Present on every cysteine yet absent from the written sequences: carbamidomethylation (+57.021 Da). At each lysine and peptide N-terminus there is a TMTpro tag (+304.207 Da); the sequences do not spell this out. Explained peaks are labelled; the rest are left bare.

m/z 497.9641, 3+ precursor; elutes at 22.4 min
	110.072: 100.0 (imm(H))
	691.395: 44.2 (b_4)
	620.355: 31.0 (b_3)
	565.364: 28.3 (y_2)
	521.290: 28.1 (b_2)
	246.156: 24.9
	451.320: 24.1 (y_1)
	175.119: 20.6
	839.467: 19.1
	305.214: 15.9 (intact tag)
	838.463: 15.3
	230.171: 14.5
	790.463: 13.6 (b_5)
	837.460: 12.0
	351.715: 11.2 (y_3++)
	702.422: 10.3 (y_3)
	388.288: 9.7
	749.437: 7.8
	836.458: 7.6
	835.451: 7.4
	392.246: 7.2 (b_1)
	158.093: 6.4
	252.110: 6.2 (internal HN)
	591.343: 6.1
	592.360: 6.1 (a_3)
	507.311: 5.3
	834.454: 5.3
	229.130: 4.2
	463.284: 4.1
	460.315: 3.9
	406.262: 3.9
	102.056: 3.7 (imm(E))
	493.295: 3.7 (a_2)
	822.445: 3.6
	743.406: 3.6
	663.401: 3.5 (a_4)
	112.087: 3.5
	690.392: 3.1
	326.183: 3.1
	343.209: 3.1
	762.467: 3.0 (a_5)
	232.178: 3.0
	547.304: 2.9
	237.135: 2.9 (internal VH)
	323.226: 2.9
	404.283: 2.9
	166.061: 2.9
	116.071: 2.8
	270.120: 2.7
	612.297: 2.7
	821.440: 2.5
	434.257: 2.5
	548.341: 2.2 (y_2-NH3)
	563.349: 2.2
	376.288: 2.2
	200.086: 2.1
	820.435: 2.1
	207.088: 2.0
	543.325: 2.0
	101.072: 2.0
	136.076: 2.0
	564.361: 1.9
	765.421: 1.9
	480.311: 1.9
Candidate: SEVAVHNK
Confidence in the match: very high, 99%
PTMs: only the fixed ones
Chemical formula: C53[13C]14H112N14[15N]4O19
Calculated mass: 1490.8702 Da
Intensity explained: 58%
Bonds covered: 7 of 7
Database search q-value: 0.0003
Stretches of unproven order: none

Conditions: This sample is of Arabidopsis thaliana origin. Sample conditions: material: seedlings; medium: MS solid medium. Digested with trypsin. Which instrument and fragmentation? Q Exactive HF and HCD.